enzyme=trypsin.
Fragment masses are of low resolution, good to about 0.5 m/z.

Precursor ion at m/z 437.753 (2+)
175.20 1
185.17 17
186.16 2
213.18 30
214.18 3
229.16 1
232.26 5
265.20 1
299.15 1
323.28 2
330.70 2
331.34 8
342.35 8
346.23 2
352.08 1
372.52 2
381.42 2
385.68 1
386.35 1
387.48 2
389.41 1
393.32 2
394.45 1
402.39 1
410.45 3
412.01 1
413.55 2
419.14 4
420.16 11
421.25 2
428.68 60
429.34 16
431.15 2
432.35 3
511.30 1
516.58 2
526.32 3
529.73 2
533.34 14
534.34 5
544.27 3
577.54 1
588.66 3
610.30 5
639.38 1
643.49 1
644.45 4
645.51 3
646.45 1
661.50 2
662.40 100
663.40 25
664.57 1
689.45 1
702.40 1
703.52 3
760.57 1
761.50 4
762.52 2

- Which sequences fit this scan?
  IVETTVGR, probability 99%

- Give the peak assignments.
  232.26 [y2], 331.34 [y3], 432.35 [y4], 533.34 [y5], 662.40 [y6], 761.50 [y7], 213.18 [b2], 342.35 [b3], 544.27 [b5], 644.45 [y6-18], 526.32 [b5-18], 185.17 [a2], 428.68 [parent-18^2], 534.34 [y5 isotope], 663.40 [y6 isotope], 762.52 [y7 isotope]

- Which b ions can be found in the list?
  b2, b3 and b5.

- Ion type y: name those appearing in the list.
  y2, y3, y4, y5, y6 and y7.

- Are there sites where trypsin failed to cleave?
  Missed sites: 0.